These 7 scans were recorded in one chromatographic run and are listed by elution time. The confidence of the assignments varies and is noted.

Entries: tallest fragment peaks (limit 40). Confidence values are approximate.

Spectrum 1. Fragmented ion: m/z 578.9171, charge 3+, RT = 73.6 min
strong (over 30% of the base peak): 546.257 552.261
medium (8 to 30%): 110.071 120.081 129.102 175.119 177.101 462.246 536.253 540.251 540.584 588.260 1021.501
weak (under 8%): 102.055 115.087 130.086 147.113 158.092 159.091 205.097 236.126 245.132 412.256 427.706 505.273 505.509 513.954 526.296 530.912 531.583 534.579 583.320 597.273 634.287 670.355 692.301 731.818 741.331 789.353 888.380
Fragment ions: precursor-H3PO4+++ = 546.257, y1+ = 175.119, imm. F = 120.081, y3+ = 462.246, b11-H3PO4++ = 588.260, imm. W = 159.091, b8-H3PO4+ = 789.353, y5+ = 692.301, b13-H3PO4++ = 731.818, y10++ = 634.287, y1-NH3+ = 158.092, y7-NH3+ = 888.380
Sequence: RGSS[Phospho]FQSGRDDTWR
Reliability: possible
Could also be: RGS[Phospho]SFQSGRDDTWR, unlikely; RGSSFQS[Phospho]GRDDTWR, unlikely
The fragments leave the site open.
Protein match: Exocyst complex component 2 (EXOC2, Q96KP1)
Protein positions: 429-442

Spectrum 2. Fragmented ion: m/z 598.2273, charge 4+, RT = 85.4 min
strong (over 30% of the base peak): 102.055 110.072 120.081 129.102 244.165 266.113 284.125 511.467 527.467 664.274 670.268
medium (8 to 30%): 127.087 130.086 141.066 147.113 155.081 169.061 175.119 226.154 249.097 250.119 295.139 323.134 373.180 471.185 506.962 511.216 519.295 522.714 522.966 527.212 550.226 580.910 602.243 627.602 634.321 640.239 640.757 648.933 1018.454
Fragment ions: y2+ = 244.165, y1-H2O+ = 129.102, b3-H2O+ = 266.113, imm. F = 120.081, a1+ = 102.055, imm. H = 110.072, b3+ = 284.125, y4+ = 519.295, b2-H2O+ = 169.061, y2-H2O+ = 226.154, int GP = 155.081, y1+ = 147.113, y11-H3PO4++ = 640.757, y5+ = 634.321, y6-H2O++ = 373.180, int GP-CO = 127.087, int PGEEH = 550.226, b4-H2O+ = 323.134, y9-H3PO4+ = 1018.454, y1-NH3+ = 130.086
Sequence: EGPGEEHFEDM[Oxidation]AS[Phospho]DEDM[Oxidation]KPK
Reliability: probable
Precursor mass error: +1.6 ppm
Share of listed intensity explained: 59%
Cleavages seen: 5 of 19
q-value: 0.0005
Protein match: AT-rich interactive domain-containing protein 3A (ARID3A, Q99856)
Protein positions: 107-126

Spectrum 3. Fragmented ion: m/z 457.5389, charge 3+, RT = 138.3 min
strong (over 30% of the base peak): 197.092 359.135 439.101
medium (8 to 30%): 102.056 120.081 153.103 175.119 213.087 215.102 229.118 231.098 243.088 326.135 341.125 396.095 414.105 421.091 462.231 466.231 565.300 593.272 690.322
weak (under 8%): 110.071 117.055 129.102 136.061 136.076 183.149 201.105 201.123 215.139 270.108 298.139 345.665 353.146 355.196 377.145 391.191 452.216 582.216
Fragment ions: y4+ = 462.231, y1+ = 175.119, y5+ = 593.272, imm. E = 102.056, y6+ = 690.322, y6++ = 345.665, b4-H3PO4+ = 355.196, y3+ = 391.191, b5+ = 582.216, b2+ = 215.139
Sequence: LTS[Phospho]AEVPMATDR
Reliability: probable
Precursor mass error: -0.0 ppm
Share of listed intensity explained: 22%
Cleavages seen: 7 of 11
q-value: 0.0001
Protein match: Rho family-interacting cell polarization regulator 2 (RIPOR2, Q9Y4F9)
Protein positions: 571-582

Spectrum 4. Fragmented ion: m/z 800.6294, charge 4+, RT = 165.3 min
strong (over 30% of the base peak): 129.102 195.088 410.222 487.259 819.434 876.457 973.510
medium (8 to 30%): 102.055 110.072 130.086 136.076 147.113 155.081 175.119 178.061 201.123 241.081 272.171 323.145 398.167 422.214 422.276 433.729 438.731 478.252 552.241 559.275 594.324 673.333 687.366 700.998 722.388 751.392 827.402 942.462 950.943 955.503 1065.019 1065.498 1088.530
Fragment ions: y10++ = 487.259, y10+ = 973.510, y8++ = 410.222, y1-H2O+ = 129.102, y8+ = 819.434, b2+ = 195.088, y9+ = 876.457, int PG = 155.081, b3+ = 323.145, y1+ = 147.113, y9++ = 438.731, b8-H3PO4+ = 942.462, b5+ = 559.275, y3+ = 422.276, b4+ = 422.214, y1-NH3+ = 130.086, y7+ = 722.388, y14++ = 673.333, b6+ = 687.366, b18-H3PO4++ = 950.943, y5+ = 594.324, y10-H2O+ = 955.503, int PGAGD = 398.167, int LS = 201.123, y10-H2O++ = 478.252, imm. H = 110.072, y11+ = 1088.530
Sequence: GHQVHKS[Phospho]WPLSISDSDSGLDPGPGAGDFKK
Reliability: unlikely
Could also be: GHQVHKSWPLS[Phospho]ISDSDSGLDPGPGAGDFKK, unlikely; GHQVHKSWPLSIS[Phospho]DSDSGLDPGPGAGDFKK, unlikely; GHQVHKSWPLSISDS[Phospho]DSGLDPGPGAGDFKK, unlikely
The fragments leave the site open.
Protein match: Rho GTPase-activating protein 45 (ARHGAP45, Q92619)
Protein positions: 613-642

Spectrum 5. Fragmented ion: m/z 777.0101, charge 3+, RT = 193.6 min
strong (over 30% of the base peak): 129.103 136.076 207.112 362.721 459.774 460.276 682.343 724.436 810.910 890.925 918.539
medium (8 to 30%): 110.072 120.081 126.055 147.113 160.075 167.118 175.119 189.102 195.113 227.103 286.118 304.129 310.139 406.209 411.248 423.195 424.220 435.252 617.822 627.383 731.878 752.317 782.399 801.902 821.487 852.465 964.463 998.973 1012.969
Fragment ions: y14++ = 810.910, imm. Y = 136.076, y15++ = 890.925, a2+ = 207.112, y11++ = 682.343, y12++ = 731.878, y17-H3PO4++ = 998.973, y10++ = 617.822, imm. F = 120.081, b3-H3PO4+ = 304.129, y16++ = 964.463, y1+ = 175.119, y13++ = 782.399, y7-NH3+ = 852.465, int PE = 227.103, y7++ = 435.252, y14-H2O++ = 801.902
Sequence: AYS[Phospho]FC[Carbamidomethyl]GTVEYMAPEVVNRR
Reliability: confident
Precursor mass error: +0.7 ppm
Share of listed intensity explained: 49%
Cleavages seen: 9 of 18

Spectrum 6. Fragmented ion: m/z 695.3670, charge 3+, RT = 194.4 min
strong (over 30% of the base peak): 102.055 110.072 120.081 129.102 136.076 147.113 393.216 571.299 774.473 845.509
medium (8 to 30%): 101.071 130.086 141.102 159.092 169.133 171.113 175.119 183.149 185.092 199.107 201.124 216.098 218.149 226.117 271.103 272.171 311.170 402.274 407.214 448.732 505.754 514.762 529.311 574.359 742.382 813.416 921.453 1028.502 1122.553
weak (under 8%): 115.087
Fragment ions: y1-H2O+ = 129.102, y8+ = 774.473, y1+ = 147.113, y9+ = 845.509, b12-H3PO4++ = 571.299, b5+ = 529.311, b9-H3PO4++ = 407.214, b9-H3PO4+ = 813.416, y2-NH3+ = 201.124, b11-H3PO4++ = 514.762, y2+ = 218.149, y6+ = 574.359, y1-NH3+ = 130.086, b8-H3PO4+ = 742.382, int GSA = 216.098, y4+ = 402.274
Sequence: RSATLS[Phospho]GSATNLASLTAALAK
Reliability: possible
Could also be: RSATLSGS[Phospho]ATNLASLTAALAK, possible
The fragments leave the site open.
Protein match: Kinesin-like protein KIF13B (KIF13B, Q9NQT8)
Protein positions: 1790-1810

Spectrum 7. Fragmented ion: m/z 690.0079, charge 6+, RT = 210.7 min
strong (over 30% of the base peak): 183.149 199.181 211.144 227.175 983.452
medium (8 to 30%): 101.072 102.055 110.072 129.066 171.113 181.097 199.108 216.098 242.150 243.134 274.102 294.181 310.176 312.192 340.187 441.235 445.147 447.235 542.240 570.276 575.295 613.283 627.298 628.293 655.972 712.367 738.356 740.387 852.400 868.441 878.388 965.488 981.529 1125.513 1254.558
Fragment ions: a2+ = 199.181, int IP-CO = 183.149, int IP = 211.144, y16++ = 983.452, b2+ = 227.175, y9+ = 1254.558, imm. E = 102.055, int PLE = 340.187, imm. Q = 101.072, int PTLE = 441.235, y3+ = 447.235, y6+ = 852.400, int PTLEEG = 627.298, int PT-H2O = 181.097, int PT = 199.108, y8+ = 1125.513, y2+ = 310.176, int IPT-H2O = 294.181, int SQ = 216.098, int PTLEE = 570.276, int PLESDA = 613.283, int IPT = 312.192, int GL = 171.113, y5+ = 738.356, y7+ = 965.488, y16+++ = 655.972, imm. H = 110.072, int SDA = 274.102, y14++ = 878.388, y4+ = 575.295, int LE = 243.134, int LQ = 242.150
Sequence: IIPTLEEGLQLPS[Phospho]PTATSQLPLESDAVEC[Carbamidomethyl]LNYQHYK
Reliability: possible
Could also be: IIPTLEEGLQLPSPTATS[Phospho]QLPLESDAVEC[Carbamidomethyl]LNYQHYK, unlikely; IIPTLEEGLQLPSPTAT[Phospho]SQLPLESDAVEC[Carbamidomethyl]LNYQHYK, unlikely; IIPTLEEGLQLPSPT[Phospho]ATSQLPLESDAVEC[Carbamidomethyl]LNYQHYK, unlikely
The fragments leave the site open.
Protein match: Heterogeneous nuclear ribonucleoprotein K (HNRNPK, P61978)
Protein positions: 104-139

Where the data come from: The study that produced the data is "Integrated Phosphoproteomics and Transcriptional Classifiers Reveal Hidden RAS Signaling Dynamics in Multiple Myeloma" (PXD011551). Species: Homo sapiens. Phosphoproteomics of human multiple myeloma cell lines to study RAS-related signaling. Here two lines, MM.1S and AMO-1, are profiled in three biological replicates each, label-free. Sample conditions: health: multiple myeloma; strain: AMO-1; extract: phosphopeptide enrichment (Fe3+-IMAC). Enzyme used for proteolysis: trypsin. MS/MS on Q Exactive Plus, fragmentation by HCD.